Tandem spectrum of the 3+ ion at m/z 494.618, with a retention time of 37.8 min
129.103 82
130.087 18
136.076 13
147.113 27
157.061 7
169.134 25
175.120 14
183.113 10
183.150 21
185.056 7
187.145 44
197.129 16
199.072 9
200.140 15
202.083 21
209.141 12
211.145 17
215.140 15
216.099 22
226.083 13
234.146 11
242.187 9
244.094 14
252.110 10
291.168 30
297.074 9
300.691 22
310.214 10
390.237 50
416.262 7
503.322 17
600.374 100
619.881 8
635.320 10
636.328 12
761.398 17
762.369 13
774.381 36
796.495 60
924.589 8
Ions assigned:
mz,ion
147.113,y1
234.146,y2
291.168,y3
390.237,y4
503.322,y5
600.374,y6
300.691,y6 2+
796.495,y8
924.589,y9
619.881,y12 2+
244.094,b2
129.103,y1-H2O
130.087,y1-NH3
226.083,b2-H2O
216.099,a2
169.134,int. PV-CO
183.150,int. PI-CO
197.129,int. PV
202.083,int. SN
211.145,int. PI
242.187,int. LK
310.214,int. VPI
Best candidate: NESNLKPVPIVGSK
Probability correct: 99%
Modifications: none
Bonds covered: 9 of 13
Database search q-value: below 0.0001
Protein match: Saccharopine dehydrogenase-like oxidoreductase (SCCPDH, A0A6J2ELR0)
Position in protein: 215-228
Species: Zalophus californianus

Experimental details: Derived from Zalophus californianus. Sample details: material: cerebrospinal fluid; setting: stranded animals in rehabilitation, collected post-mortem. Protease used: trypsin. The experiment used Orbitrap Fusion Lumos as its mass spectrometer.